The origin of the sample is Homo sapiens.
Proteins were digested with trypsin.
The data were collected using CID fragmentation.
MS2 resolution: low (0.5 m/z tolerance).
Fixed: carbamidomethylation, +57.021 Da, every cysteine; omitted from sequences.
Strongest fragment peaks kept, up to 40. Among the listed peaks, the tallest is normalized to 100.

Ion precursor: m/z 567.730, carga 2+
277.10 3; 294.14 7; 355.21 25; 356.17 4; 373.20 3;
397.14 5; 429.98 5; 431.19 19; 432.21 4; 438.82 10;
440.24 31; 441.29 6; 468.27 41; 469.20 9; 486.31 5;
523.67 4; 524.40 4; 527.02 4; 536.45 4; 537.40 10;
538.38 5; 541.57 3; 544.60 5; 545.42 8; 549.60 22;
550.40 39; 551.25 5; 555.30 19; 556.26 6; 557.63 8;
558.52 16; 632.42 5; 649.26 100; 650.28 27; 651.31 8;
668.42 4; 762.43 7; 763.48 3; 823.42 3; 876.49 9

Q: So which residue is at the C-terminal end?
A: M, that is, methionine.

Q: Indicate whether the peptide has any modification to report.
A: Yes, list oxidation on M9.

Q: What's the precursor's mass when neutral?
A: Computed: 1133.445 Da. Method: (m/z − 1.00728) × 2.

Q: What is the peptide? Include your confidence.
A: EENLSMHQM[Oxidation] (near certain)

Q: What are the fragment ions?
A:
mz,ion
277.10,y2-NH3+
294.14,y2+
355.21,b3-H2O+
373.20,b3+
431.19,y3+
432.21,y3+ isotope
438.82,y7++
468.27,b4-H2O+
486.31,b4+
555.30,b5-H2O+
649.26,y5+
650.28,y5+ isotope
762.43,y6+
763.48,y6+ isotope
823.42,b7-H2O+
876.49,y7+

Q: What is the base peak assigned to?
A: The ion y5+ accounts for m/z 649.26: the last 5 residues (SMHQM), charge 1+.

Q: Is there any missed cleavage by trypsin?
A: No missed cleavages.

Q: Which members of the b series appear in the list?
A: b3 and b4.